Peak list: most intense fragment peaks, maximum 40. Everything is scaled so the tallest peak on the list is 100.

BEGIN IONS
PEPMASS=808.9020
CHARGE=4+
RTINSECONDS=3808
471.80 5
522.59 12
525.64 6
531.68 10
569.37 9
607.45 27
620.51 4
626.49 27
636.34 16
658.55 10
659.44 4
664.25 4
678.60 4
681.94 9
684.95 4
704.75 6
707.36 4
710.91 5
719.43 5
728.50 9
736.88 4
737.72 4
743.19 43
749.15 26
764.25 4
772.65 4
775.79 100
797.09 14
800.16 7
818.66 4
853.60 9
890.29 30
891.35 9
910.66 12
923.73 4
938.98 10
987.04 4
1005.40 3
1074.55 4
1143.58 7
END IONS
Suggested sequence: (tmt)-EK(tmt)PELSEPSHLNGPSS(ph)DPEAAFLSR
How sure: 65%
Next best: (tmt)-EK(tmt)PELSEPSHLNGPS(ph)SDPEAAFLSR (30%)
The peaks do not settle the modification site.
Observed mass: 3231.579 Da
Assigned peaks under the best match: b4 2+ 471.80, b12 3+ 607.45, b13 3+ 626.49, b7 2+ 636.34, y13-H3PO4 2+ 658.55, y6 664.25, b8 2+ 684.95, y13 2+ 707.36, b9 2+ 728.50, b17-H2O 3+ 775.79, b10 2+ 797.09, b11 2+ 853.60, y8 890.29, y8 13C 891.35, b12 2+ 910.66, b13 2+ 938.98, y9 1005.40, y10-H3PO4 1074.55

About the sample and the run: Taxonomy: Homo sapiens. The study examines how short (3 h) amino acid withdrawal remodels the phosphoproteome of cytosolic and nuclear fractions of HEK293T cells. Fractionated samples from fed and starved cells were combined by TMT labelling, enriched for phosphopeptides and split into high-pH fractions. Experimental condition: strain: HEK293T; material: cells; extract: phosphopeptide enrichment (Fe-NTA); fraction: 6. The digesting enzyme was trypsin. Instrument and fragmentation method: Orbitrap Fusion Lumos, CID. The fragment scans are low resolution (about ±0.5 m/z).